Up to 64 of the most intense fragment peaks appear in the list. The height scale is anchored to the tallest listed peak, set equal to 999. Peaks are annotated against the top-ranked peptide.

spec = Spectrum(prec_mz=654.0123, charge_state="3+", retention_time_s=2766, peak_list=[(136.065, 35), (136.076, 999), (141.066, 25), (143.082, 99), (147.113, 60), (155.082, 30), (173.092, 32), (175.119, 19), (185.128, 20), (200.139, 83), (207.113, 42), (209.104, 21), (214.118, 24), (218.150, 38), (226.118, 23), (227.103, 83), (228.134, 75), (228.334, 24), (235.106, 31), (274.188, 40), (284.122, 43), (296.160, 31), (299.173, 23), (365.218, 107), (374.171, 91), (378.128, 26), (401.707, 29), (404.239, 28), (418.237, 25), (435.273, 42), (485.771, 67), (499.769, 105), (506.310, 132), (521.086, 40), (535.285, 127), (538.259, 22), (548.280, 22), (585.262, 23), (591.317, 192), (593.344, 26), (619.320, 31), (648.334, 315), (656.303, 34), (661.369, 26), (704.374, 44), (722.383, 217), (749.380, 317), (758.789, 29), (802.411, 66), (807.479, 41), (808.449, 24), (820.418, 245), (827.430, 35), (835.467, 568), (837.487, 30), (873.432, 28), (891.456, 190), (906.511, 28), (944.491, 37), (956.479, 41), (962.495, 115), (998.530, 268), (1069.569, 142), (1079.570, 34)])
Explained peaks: 136.076 [imm Y], 143.082 [AA internal], 147.113 [y1], 155.082 [GP internal], 173.092 [AT internal], 185.128 [b2], 200.139 [y2-H2O], 207.113 [YA-CO internal], 209.104 [HA internal], 214.118 [AAA internal], 218.150 [y2], 227.103 [PE internal], 235.106 [YA internal], 284.122 [GPE internal], 296.160 [y5++], 365.218 [y3], 374.171 [PEF internal], 401.707 [y8-H2O++], 418.237 [b8++], 435.273 [b4], 499.769 [b9++], 506.310 [b5], 535.285 [b10++], 591.317 [y5], 593.344 [b6], 648.334 [y6], 704.374 [b7-H2O], 722.383 [b7], 749.380 [y7], 802.411 [y8-H2O], 820.418 [y8], 835.467 [b8], 891.456 [y9], 944.491 [y10-H2O], 962.495 [y10], 998.530 [b9], 1069.569 [b10]
Best hit: ALLHASELYAAATGPEFAK
Conf.: 99%
Modifications: none
Calculated mass: 1959.0102 Da
Protein: Dihydrolipoyl dehydrogenase (CCNA_00346, A0A0H3C3C8)
Location: 52-70
Species: Caulobacter vibrioides
Order not shown by the fragments: A1-L2, L3-H4, P15-E16

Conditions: The sample under study is from Caulobacter vibrioides. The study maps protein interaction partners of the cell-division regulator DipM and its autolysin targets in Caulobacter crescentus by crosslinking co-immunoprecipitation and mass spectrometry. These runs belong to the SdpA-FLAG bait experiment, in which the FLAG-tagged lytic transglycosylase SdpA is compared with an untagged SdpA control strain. Sample details: strain: NA1000 derivative; material: cells; extract: anti-FLAG co-immunoprecipitation after formaldehyde crosslinking. Proteolytic enzyme: trypsin. The instrument in this experiment was Q Exactive Plus; ions were fragmented by HCD.